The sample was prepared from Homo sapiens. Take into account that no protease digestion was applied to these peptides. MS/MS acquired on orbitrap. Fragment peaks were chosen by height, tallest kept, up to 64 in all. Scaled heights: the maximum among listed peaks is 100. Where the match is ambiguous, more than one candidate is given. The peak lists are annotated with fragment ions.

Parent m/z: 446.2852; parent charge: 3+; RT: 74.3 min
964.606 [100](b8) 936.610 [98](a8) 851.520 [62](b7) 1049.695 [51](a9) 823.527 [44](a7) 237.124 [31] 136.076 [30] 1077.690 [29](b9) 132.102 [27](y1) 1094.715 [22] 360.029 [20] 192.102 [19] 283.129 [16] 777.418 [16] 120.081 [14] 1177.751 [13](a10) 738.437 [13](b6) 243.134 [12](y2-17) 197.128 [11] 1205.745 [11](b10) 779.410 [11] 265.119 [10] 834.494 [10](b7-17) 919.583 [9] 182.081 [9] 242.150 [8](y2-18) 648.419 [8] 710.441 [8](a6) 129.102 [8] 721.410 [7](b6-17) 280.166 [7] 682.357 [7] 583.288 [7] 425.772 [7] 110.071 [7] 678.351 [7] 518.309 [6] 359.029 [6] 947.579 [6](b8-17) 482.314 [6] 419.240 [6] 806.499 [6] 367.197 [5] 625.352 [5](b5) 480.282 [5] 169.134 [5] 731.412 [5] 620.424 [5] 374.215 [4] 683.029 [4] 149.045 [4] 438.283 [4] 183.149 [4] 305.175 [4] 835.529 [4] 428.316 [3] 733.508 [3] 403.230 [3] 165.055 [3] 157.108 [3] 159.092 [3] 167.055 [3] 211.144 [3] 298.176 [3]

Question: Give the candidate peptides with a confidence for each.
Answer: RPQRSLLLLQL [secure]